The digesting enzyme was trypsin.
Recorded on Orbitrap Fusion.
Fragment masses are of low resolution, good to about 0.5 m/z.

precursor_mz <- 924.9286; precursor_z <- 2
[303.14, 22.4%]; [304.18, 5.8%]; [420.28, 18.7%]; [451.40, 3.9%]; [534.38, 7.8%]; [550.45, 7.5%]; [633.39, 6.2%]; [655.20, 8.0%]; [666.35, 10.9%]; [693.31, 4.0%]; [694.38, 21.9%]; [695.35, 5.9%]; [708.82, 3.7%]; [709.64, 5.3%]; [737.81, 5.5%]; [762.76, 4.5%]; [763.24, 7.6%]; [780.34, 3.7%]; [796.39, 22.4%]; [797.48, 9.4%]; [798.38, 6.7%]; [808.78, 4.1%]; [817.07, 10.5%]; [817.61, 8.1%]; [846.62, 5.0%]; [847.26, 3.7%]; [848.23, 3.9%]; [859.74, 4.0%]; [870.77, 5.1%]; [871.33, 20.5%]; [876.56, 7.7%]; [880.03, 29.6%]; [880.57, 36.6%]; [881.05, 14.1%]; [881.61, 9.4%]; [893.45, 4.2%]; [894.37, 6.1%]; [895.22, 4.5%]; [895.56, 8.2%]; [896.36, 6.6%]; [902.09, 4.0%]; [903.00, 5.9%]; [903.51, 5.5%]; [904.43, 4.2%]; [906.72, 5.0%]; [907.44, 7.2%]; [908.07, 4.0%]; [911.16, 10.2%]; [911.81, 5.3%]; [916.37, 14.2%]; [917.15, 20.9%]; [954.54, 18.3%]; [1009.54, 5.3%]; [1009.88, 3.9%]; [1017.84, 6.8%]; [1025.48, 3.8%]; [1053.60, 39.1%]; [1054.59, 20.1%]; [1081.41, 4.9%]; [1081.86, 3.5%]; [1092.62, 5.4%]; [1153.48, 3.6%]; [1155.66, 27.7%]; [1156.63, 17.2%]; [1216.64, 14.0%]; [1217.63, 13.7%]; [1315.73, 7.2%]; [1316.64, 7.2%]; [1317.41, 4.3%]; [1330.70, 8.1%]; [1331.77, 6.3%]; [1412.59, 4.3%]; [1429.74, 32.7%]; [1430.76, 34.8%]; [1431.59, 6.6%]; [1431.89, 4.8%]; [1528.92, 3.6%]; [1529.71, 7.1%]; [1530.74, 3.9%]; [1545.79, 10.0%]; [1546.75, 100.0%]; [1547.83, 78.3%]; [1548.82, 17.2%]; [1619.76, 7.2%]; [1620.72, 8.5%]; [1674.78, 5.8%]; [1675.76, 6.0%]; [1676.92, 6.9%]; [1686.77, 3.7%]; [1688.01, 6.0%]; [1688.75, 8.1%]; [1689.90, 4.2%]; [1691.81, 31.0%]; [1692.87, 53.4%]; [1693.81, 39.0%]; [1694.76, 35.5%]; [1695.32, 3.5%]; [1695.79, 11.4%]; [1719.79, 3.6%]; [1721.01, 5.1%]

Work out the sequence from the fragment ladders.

For precursor m/z 924.9286 and charge 2+: neutral mass 1847.843 Da.

y series, C-terminal residue first, counted from water plus a proton (19.018):
y2 303.14: +284.12 = a gap that fits F + H, or H + M(+15.99), or Q + R (order open)
y ion 633.39: +330.25 = residues not identified by this step
y ion 796.39: +163.00 = Y
y ion 895.56: +99.17 = V
y ion 1155.66: +260.10 = a gap that fits E + M, or F + L/I, or L/I + M(+15.99), or P + Y (order open)
y ion 1315.73: +160.07 = C(+57.02)
y ion 1429.74: +114.01 = N
Remainder from the last y ion to MH+: 419.11 = D with the terminal +304.21

b ladder, starting at 1.007 for a proton, read from the N-terminus:
b1 420.28: +419.27 = D with the terminal +304.21
b2 534.38: +114.10 = N
b3 694.38: +160.00 = C(+57.02)
b5 954.54: +260.16 = a gap that fits E + M, or F + L/I, or L/I + M(+15.99), or P + Y (order open)
b6 1053.60: +99.06 = V
b7 1216.64: +163.04 = Y
b8 1330.70: +114.06 = N
b10 1546.75: +216.05 = a gap that fits D + T, or E + S (order open)
b11 1674.78: +128.03 = Q
From the end of the b ladder to the whole peptide (MH+, less water): 156.06 = R

What the steps support is [TMTpro]-DNC[Carbamidomethyl](260.16 Da)VYN(216.05 Da)QR; they leave the rest open.

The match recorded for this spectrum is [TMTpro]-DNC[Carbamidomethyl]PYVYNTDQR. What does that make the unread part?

260.16: PY, 260.116 by calculation
216.05: TD, 216.075 by calculation
Its calculated mass is 1847.843 Da, and the precursor gives 1847.843.

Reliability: 99%
Matched peaks: y2 = 303.14 | b1 = 420.28 | b2 = 534.38 | y5 = 633.39 | a3 = 666.35 | b3 = 694.38 | b3 iso1 = 695.35 | y6 = 796.39 | y6 iso1 = 797.48 | y7 = 895.56 | b5 = 954.54 | b6 = 1053.60 | b6 iso1 = 1054.59 | y9 = 1155.66 | y9 iso1 = 1156.63 | b7 = 1216.64 | y10 = 1315.73 | y10 iso1 = 1316.64 | b8 = 1330.70 | b8 iso1 = 1331.77 | y11-NH3 = 1412.59 | y11 = 1429.74 | y11 iso1 = 1430.76 | b10-NH3 = 1529.71 | b10-NH3 iso1 = 1530.74 | b10 = 1546.75 | b10 iso1 = 1547.83 | b11 = 1674.78 | b11 iso1 = 1675.76